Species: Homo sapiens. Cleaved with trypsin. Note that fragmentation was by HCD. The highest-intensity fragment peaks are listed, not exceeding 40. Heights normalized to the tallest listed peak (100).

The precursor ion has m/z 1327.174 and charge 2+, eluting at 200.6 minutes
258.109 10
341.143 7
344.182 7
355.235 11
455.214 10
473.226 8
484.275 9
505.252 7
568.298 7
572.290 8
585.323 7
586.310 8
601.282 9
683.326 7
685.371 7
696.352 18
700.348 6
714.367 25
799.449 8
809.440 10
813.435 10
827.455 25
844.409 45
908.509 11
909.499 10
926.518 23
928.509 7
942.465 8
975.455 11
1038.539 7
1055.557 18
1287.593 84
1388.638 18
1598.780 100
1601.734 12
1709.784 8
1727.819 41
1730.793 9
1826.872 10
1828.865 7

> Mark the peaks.
int(QE)	258.109
int(TEL)	344.182
b(3)	355.235
int(ETEL)	473.226
b(4)	484.275
y(4)	505.252
b(5)-17	568.298
b(5)	585.323
b(6)-18	696.352
b(6)	714.367
b(7)-18	809.440
b(7)	827.455
y(7)	844.409
b(8)-18	908.509
b(8)-17	909.499
b(8)	926.518
y(8)	975.455
b(9)-17	1038.539
b(9)	1055.557
y(12)	1287.593
y(13)	1388.638
y(15)	1598.780
y(16)	1727.819
y(17)	1826.872

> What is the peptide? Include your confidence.
LLQETELVEPLTPSGAMPNQAQMR
Posterior probability: 99%

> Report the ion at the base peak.
m/z 1598.780 corresponds to y(15), i.e. the last 15 residues (PLTPSGAMPNQAQMR), charge 1+.